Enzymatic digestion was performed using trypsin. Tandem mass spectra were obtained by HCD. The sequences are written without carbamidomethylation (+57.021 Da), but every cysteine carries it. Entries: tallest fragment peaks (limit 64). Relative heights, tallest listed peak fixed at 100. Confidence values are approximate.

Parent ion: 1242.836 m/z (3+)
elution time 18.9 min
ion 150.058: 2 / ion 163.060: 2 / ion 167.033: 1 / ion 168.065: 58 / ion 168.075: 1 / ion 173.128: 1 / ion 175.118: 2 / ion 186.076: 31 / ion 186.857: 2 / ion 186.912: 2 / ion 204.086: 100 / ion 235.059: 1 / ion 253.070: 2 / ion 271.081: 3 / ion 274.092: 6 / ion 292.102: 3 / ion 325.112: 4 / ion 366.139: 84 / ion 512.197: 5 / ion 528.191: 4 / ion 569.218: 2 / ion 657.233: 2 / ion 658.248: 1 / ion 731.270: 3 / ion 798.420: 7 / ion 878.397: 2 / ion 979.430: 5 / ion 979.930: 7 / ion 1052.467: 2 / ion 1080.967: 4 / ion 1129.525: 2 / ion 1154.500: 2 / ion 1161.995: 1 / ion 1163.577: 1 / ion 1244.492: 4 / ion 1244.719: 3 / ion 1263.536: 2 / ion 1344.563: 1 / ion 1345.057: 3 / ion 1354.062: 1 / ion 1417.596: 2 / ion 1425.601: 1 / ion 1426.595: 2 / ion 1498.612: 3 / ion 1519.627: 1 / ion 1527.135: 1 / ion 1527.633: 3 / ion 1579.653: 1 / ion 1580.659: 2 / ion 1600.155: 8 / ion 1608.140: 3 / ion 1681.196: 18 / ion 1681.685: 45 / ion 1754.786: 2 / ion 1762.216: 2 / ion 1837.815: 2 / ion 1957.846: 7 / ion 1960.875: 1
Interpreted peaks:
175.118  y(1) +R
798.420  y(7)
1129.525  y(10) +SED
1580.659  b(14)
168.065  oxonium HexNAc-2H2O
186.076  oxonium HexNAc-H2O
204.086  oxonium HexNAc
366.139  oxonium HexHexNAc
512.197  oxonium HexHexNAcFuc
528.191  oxonium Hex2HexNAc
979.430  Y1 2+
1052.467  Y1+Fuc 2+
1080.967  Y2 2+
1161.995  Y3 2+
1754.786  Y0
1957.846  Y1
979.930  Y1 2+ 13C
Rank 1: GYYNQSEDGSHTLQR plus an N-glycan near 1972 Da; its composition is open, fairly confident, 90%